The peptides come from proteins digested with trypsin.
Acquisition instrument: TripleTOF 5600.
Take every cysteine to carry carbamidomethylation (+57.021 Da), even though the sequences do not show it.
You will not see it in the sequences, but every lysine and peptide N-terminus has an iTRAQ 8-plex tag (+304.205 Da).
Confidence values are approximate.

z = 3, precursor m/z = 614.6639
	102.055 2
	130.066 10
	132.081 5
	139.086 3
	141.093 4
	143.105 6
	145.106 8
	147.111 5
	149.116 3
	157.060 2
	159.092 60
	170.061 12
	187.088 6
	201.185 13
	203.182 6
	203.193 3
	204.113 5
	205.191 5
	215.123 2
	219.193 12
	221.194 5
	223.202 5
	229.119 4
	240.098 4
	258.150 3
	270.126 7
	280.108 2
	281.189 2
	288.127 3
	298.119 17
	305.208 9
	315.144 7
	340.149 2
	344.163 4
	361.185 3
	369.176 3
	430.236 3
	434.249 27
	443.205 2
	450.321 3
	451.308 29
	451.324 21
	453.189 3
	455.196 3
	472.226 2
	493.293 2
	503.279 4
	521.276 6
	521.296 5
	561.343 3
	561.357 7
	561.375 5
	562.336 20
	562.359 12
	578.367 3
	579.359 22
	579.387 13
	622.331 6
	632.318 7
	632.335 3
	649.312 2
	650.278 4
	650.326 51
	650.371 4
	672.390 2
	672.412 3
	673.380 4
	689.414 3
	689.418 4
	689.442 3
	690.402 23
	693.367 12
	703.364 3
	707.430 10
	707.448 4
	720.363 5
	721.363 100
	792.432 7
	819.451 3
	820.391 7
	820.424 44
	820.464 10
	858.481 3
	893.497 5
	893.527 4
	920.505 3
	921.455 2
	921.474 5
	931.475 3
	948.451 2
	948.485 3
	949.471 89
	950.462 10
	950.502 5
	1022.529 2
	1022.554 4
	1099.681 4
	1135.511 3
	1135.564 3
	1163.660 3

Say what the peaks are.
451.324: y1 | 579.387: y2 | 707.430: y3 | 893.527: y4 | 1022.554: y5 | 434.249: b1 | 521.296: b2 | 650.326: b3 | 721.363: b4 | 820.424: b5 | 949.471: b6 | 1135.564: b7 | 562.359: y2-NH3 | 689.418: y3-H2O | 690.402: y3-NH3 | 503.279: b2-H2O | 632.318: b3-H2O | 703.364: b4-H2O | 931.475: b6-H2O | 493.293: a2 | 622.331: a3 | 693.367: a4 | 792.432: a5 | 921.474: a6 | 229.119: internal VE | 315.144: internal WQ | 443.205: internal WQQ | 102.055: immonium E | 159.092: immonium W

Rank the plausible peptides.
ESEAVEWQQK - very high, 99%

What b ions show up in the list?
b1, b2, b3, b4, b5, b6 and b7.

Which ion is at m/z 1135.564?
Peak m/z 1135.564 -> b7: the first 7 residues (ESEAVEW), charge 1+.